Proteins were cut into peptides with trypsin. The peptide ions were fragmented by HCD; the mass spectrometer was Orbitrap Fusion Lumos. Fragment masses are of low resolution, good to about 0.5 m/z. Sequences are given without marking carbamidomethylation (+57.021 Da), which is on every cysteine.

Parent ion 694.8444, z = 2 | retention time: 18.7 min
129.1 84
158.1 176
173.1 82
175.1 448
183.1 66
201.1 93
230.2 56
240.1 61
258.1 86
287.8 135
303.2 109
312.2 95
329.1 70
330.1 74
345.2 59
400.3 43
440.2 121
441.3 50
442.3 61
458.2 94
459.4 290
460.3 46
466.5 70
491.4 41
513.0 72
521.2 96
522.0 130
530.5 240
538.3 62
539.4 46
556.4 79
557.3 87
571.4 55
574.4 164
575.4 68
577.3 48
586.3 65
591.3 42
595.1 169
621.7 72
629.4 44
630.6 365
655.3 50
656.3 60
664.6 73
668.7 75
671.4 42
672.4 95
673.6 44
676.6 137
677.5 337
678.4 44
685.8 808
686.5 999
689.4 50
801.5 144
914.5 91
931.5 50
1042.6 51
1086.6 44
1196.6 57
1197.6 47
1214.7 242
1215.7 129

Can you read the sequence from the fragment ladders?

Since the precursor at m/z 694.8444 has charge 2+, its neutral mass is 1387.674 Da.

Take water plus a proton (19.018) as the start and read the y series from the C-terminus:
y1 175.1: +156.1 = R
y2 303.2: +128.1 = K/Q
y3 459.4: +156.2 = R
y4 574.4: +115.0 = D
y5 689.4: +115.0 = D
y7 931.5: +242.1 = a gap that could be E + L/I, or K/Q + N
Delta mass, final y ion to intact peptide (MH+): 457.2 = a gap, left open

Start at 1.007 (a proton) and follow the b series from the N-terminus:
b2 201.1: +200.1 = a gap that could be A + E, or L/I + S, or T + V
b3 330.1: +129.0 = E
b4 458.2: +128.1 = K/Q
b5 571.4: +113.2 = L/I
b 1086.6: +515.2 = a gap, left open
b 1214.7: +128.1 = K/Q
Delta mass, final b ion to full peptide (MH+ minus water): 156.0 = R

Between the cleavages of b 571.4 and y 689.4, by the precursor mass: 128.9 = E

Sequence with mass gaps: <200.1>E(K/Q)LEDDR(K/Q)R. I and L are not distinguished.

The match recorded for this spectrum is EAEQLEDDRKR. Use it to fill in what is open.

200.1 Da is EA, whose residues add up to 200.080.
Total: 1387.669 Da calculated, 1387.674 Da from the precursor.

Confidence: firm
Annotated peaks: {"175.1": "y1", "303.2": "y2", "459.4": "y3", "574.4": "y4", "689.4": "y5", "345.2": "y5^2+", "931.5": "y7", "466.5": "y7^2+", "530.5": "y8^2+", "595.1": "y9^2+", "630.6": "y10^2+", "201.1": "b2", "330.1": "b3", "458.2": "b4", "571.4": "b5", "1086.6": "b9", "1214.7": "b10", "158.1": "y1-17", "442.3": "y3-17", "556.4": "y4-18", "557.3": "y4-17", "671.4": "y5-18", "801.5": "y6-17", "914.5": "y7-17", "1042.6": "y8-17", "183.1": "b2-18", "312.2": "b3-18", "440.2": "b4-18", "1196.6": "b10-18", "173.1": "a2", "672.4": "y5-17 or a6", "685.8": "p-18^2+", "460.3": "y3 isotope", "575.4": "y4 isotope", "1215.7": "b10 isotope"}